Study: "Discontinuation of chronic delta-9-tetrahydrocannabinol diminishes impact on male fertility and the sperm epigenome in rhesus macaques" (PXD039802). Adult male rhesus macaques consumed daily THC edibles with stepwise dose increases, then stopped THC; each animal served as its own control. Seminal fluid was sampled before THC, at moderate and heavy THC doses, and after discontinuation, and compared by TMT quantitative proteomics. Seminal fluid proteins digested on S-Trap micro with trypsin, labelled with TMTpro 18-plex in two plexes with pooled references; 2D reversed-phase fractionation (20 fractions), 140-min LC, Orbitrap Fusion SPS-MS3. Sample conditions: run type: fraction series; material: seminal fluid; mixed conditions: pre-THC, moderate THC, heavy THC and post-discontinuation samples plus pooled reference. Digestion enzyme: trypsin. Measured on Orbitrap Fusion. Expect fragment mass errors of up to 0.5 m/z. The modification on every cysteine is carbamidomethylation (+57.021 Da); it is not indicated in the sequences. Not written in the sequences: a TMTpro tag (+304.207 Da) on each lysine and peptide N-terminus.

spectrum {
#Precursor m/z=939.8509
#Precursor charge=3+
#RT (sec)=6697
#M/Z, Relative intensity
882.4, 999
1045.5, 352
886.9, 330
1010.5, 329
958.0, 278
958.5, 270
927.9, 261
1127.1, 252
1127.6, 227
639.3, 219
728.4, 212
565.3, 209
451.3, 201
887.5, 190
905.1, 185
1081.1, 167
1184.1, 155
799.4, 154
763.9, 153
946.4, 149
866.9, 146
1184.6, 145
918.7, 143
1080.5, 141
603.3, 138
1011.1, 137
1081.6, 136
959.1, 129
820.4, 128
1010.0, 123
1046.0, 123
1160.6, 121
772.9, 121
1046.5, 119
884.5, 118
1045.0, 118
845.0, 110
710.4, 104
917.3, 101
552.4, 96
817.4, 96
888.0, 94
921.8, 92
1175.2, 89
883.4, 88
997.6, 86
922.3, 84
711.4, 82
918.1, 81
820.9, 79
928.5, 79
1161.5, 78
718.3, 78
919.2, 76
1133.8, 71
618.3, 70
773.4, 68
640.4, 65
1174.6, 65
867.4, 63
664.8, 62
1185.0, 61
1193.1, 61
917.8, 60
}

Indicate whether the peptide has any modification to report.
Yes, specifically oxidation on M15.

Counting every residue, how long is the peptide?
The peptide is 19 residues long.

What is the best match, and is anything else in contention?
- HYLPLSSILDTLDVM[+15.9949]AYNK: high, 99%

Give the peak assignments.
451.3	y1+
565.3	y2+
664.8	b9++
710.4	y3-H2O+
718.3	b3+
728.4	y3+
763.9	b11-H2O++
772.9	b11++
799.4	y4+
820.4	b12-H2O++
886.9	b13++
928.5	b5+
946.4	y5+
997.6	b6-H2O+
1010.5	b15++
1045.5	y6+
1127.1	b17++
1160.6	y7+
1161.5	y7+ isotope
1175.2	b18-H2O++
1184.1	b18++

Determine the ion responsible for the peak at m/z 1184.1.
The ion observed at m/z 1184.1 is b18++. It represents the first 18 residues (HYLPLSSILDTLDVMAYN), charge 2+.

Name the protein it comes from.
Beta-hexosaminidase (HEXA, F7GQ07), residues 179 to 197; number of other genes with the same peptide: 1.